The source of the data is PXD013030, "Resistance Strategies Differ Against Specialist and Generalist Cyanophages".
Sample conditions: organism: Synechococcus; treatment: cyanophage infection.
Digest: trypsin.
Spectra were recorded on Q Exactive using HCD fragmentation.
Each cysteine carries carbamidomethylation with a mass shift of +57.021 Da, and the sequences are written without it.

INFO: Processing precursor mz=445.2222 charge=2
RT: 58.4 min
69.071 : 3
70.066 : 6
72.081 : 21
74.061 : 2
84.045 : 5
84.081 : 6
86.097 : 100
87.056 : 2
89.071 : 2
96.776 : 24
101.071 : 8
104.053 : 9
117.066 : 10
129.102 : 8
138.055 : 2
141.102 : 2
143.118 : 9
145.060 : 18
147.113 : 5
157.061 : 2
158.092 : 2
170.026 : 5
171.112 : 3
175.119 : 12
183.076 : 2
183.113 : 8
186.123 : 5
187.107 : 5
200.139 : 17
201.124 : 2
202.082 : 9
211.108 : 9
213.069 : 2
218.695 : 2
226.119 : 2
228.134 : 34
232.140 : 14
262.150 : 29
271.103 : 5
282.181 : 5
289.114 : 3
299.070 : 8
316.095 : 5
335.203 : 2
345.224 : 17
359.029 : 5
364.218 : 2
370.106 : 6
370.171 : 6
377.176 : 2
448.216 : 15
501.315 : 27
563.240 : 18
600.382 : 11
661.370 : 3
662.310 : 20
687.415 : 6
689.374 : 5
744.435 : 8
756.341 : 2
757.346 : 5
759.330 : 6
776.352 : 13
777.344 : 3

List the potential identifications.
1. INVDADSR - 99%

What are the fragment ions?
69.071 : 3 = ?
70.066 : 6 = ?
72.081 : 21 = Imm-V
74.061 : 2 = ?
84.045 : 5 = ?
84.081 : 6 = ?
86.097 : 100 = Imm-L/I
87.056 : 2 = Imm-N
89.071 : 2 = ?
96.776 : 24 = ?
101.071 : 8 = ?
104.053 : 9 = ?
117.066 : 10 = ?
129.102 : 8 = ?
138.055 : 2 = ?
141.102 : 2 = ?
143.118 : 9 = ?
145.060 : 18 = ?
147.113 : 5 = ?
157.061 : 2 = ?
158.092 : 2 = y1-NH3
170.026 : 5 = ?
171.112 : 3 = ?
175.119 : 12 = y1
183.076 : 2 = ?
183.113 : 8 = ?
186.123 : 5 = ?
187.107 : 5 = ?
200.139 : 17 = a2
201.124 : 2 = ?
202.082 : 9 = ?
211.108 : 9 = b2-NH3
213.069 : 2 = ?
218.695 : 2 = ?
226.119 : 2 = ?
228.134 : 34 = b2
232.140 : 14 = ?
262.150 : 29 = y2
271.103 : 5 = ?
282.181 : 5 = ?
289.114 : 3 = ?
299.070 : 8 = ?
316.095 : 5 = ?
335.203 : 2 = ?
345.224 : 17 = ?
359.029 : 5 = ?
364.218 : 2 = ?
370.106 : 6 = ?
370.171 : 6 = ?
377.176 : 2 = y3
448.216 : 15 = y4
501.315 : 27 = ?
563.240 : 18 = y5
600.382 : 11 = ?
661.370 : 3 = ?
662.310 : 20 = y6
687.415 : 6 = ?
689.374 : 5 = ?
744.435 : 8 = ?
756.341 : 2 = ?
757.346 : 5 = ?
759.330 : 6 = y7-NH3
776.352 : 13 = y7
777.344 : 3 = ?

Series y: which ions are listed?
y1, y2, y3, y4, y5, y6 and y7.

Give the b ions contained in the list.
b2.

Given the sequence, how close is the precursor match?
Expected m/z 445.2223; deviation -0.3 ppm.

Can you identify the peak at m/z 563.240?
Ion: y5. m/z: 563.240. Corresponds to the last 5 residues (DADSR), charge 1+.